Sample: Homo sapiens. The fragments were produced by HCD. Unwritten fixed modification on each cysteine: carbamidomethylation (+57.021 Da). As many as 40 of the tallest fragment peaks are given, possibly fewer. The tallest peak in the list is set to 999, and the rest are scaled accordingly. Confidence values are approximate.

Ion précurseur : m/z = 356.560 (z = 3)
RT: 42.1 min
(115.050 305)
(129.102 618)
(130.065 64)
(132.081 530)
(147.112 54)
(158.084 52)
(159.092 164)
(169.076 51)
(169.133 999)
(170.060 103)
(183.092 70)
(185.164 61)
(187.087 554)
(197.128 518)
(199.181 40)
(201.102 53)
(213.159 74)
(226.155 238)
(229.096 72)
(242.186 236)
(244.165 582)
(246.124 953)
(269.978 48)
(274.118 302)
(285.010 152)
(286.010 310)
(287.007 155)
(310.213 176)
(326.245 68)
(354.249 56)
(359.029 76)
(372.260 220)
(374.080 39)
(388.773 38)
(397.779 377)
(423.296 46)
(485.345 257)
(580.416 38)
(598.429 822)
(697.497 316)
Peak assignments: y1-H2O (129.102) | y1 (147.112) | imm W (159.092) | int PV-CO (169.133) | int VI-CO (185.164) | int PV (197.128) | int VI (213.159) | y2-H2O (226.155) | int LK (242.186) | y2 (244.165) | a2 (246.124) | b2 (274.118) | int PVI (310.213) | int VIL (326.245) | y3-H2O (354.249) | y3 (372.260) | y7^2 (397.779) | int PVIL (423.296) | y4 (485.345) | y5 (598.429) | y6 (697.497)
Matches:
1. SWPVILKPK	very strong, 99%
Mods: none; Molecular formula: C53H86N12O11; Intensity explained: 72%; Cleavages seen: 7 of 8; Protein's organism: Homo sapiens; Observed mass: 1066.658 Da; Residues whose order the peaks leave open: S1-W2